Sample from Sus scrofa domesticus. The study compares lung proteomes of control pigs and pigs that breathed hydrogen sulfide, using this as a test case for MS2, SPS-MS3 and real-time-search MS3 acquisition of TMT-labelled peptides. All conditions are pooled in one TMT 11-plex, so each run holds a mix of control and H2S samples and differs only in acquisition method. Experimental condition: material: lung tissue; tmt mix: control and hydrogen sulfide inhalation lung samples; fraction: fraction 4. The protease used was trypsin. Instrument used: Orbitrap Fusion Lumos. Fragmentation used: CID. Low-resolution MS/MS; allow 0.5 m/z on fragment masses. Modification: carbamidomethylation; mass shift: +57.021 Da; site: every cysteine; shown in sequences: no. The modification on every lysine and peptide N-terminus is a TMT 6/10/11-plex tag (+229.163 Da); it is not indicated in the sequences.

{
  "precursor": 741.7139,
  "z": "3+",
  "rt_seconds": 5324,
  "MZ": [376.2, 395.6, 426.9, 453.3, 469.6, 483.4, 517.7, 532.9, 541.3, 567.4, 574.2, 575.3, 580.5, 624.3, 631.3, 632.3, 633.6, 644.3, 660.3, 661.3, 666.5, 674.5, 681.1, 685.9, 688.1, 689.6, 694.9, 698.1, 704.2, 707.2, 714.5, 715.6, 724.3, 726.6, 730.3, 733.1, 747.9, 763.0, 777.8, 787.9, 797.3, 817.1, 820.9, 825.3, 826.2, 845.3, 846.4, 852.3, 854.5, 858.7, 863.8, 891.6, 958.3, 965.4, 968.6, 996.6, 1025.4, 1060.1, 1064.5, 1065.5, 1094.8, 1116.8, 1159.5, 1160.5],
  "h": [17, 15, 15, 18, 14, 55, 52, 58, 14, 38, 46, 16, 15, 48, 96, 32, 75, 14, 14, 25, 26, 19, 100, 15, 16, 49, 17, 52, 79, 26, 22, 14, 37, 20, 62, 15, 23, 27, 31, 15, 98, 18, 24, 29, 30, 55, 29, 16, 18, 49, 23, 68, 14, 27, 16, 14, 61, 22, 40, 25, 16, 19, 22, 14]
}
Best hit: DFVM(+15.99)NLVNSLDVGGDNIR - very high
Elemental formula: C92[13C]4H156N25[15N]O32S
Monoisotopic mass: 2222.1204 Da
Backbone bonds with an ion: 11 of 17
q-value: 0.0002
Measured neutral mass: 2222.120 Da
Order not shown by the fragments: D1-V3, M4-N5, N8-S9, G14-N16
Matched peaks: 574.2 -> y5, 575.3 -> y5+i, 580.5 -> y11^2, 624.3 -> b9-18^2, 631.3 -> y6, 632.3 -> y6+i, 633.6 -> b9^2, 730.3 -> y7, 787.9 -> b12-18^2, 797.3 -> b12^2, 817.1 -> y15^2, 825.3 -> b13^2, 845.3 -> y8, 846.4 -> y8+i, 852.3 -> b5, 958.3 -> y9, 965.4 -> b6, 968.6 -> b16^2, 1025.4 -> b17^2, 1064.5 -> b7, 1065.5 -> b7+i, 1159.5 -> y11